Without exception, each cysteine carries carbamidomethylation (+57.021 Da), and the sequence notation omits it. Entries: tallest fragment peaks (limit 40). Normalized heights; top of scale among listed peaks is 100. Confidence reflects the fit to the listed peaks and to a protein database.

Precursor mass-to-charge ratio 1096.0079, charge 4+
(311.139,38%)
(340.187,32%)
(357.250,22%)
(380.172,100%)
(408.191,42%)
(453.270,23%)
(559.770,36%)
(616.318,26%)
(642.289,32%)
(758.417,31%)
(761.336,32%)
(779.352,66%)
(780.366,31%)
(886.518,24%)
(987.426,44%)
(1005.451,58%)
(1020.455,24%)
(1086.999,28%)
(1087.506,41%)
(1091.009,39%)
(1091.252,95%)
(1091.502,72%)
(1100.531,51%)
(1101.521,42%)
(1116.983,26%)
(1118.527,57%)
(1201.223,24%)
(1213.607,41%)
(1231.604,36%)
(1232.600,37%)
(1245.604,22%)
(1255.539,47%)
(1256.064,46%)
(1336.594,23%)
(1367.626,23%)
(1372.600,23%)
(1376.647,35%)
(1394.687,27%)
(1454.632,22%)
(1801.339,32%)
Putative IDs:
#1 HPYFYAPELLYYANKYNGVFQECCQAEDKGACLLPK and an aluminium ion in place of three protons (+23.958 Da), position not fixed by the fragments, about even, 40%
Neutral mass: 4380.002 Da
Identified fragments:
311.139 internal YF
340.187 internal PEL
357.250 y(3)
380.172 b(3)-H2O
408.191 internal PYF
453.270 internal PELL
559.770 b(9)^2
616.318 b(10)^2
642.289 internal PYFYA
758.417 y(7)
761.336 b(6)-H2O
779.352 b(6)
886.518 y(8)
987.426 b(8)-H2O
1005.451 b(8)
1091.502 p-H2O^4
1100.531 b(9)-H2O
1118.527 b(9)
1213.607 b(10)-H2O
1231.604 b(10)
1232.600 b(10) M+1
1376.647 b(11)-H2O
1394.687 b(11)

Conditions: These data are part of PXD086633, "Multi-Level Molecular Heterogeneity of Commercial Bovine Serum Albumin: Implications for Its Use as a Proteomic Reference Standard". Sample from Bos taurus. Conditions of this sample: material: commercial serum albumin preparation; commercial source: Merck-Sigma; extract: reduced, carbamidomethylated, trypsin digest. The digesting enzyme was trypsin. Spectra from Q Exactive, fragmentation method HCD.